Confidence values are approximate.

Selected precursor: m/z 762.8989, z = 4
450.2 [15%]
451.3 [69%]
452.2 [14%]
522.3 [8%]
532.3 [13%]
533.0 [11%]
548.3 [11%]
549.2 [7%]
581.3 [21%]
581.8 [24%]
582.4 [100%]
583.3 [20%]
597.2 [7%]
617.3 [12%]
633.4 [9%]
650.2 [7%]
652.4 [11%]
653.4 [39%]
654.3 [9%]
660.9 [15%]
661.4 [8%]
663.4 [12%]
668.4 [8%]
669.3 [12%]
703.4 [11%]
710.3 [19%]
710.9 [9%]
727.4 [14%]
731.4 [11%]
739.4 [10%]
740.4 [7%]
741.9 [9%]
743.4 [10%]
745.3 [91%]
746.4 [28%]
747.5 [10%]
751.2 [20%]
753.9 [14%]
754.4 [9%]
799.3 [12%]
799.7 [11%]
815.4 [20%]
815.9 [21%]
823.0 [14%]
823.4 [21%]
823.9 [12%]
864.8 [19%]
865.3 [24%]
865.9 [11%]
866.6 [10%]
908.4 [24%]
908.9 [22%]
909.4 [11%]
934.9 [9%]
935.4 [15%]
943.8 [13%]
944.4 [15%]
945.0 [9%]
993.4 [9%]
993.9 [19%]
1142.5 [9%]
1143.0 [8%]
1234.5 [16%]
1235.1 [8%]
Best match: VDIDDHTDLAIEYEVSAVPTVLAMK(tmtpro)
Certainty: almost certain, 99%
Mods: a TMTpro tag on K25 | Monoisotopic mass: 3047.5698 Da | Mass error: -1.1 ppm | Explained intensity: 33% | Backbone bonds with an ion: 10 of 24 | Protein's organism: Homo sapiens
Marked peaks:
y1	451.3
y1 isotope	452.2
b10++	548.3
y2	582.4
y2 isotope	583.3
y3	653.4
y3 isotope	654.3
b12++	669.3
b14++	815.4
b15++	864.8
b16++	908.4
b17++	943.8
b18++	993.4

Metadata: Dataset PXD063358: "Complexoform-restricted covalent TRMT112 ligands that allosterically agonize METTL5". Sample: Homo sapiens. Sample conditions: strain: Ramos; material: cells; extract: streptavidin enrichment of probe-labelled proteins (protein-directed ABPP); method: TMT multiplex, MS3, Orbitrap; multiplexed conditions: DMSO or competitors FWG-1A, FWG-1B, FWG-2A, FWG-2B (50 µM, 3 h) followed by alkyne probes FWG-3A, FWG-3B, FWG-4A, FWG-4B (10 µM, 1 h); fraction: 06. The enzyme used for digestion was trypsin. Ion dissociation was performed by CID. Fragment m/z values are accurate only to about 0.5.